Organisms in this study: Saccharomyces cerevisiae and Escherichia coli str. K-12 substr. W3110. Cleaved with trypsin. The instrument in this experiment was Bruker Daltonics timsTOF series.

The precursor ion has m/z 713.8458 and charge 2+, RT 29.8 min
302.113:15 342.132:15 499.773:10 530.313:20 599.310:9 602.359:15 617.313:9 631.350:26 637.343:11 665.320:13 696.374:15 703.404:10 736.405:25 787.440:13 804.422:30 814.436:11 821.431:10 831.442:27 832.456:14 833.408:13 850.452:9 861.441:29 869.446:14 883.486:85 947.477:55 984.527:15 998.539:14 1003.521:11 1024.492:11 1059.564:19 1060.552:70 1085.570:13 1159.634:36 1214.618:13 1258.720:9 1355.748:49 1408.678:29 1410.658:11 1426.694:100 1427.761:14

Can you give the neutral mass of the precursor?
Applying (m/z − 1.00728) × 2 yields 1425.677 Da.

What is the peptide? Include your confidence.
PDETTFNYVKGR [0.99]

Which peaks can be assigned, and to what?
b3 (342.132); y10-NH3++ (599.310); y11++ (665.320); y6 (736.405); y7 (883.486); y8 (984.527); y9 (1085.570); y10 (1214.618); parent (1426.694)

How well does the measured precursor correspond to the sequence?
Using the theoretical m/z of 713.8517, one obtains an error of -8.3 ppm.

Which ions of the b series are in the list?
b3.

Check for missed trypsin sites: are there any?
The sequence shows 1: after K10.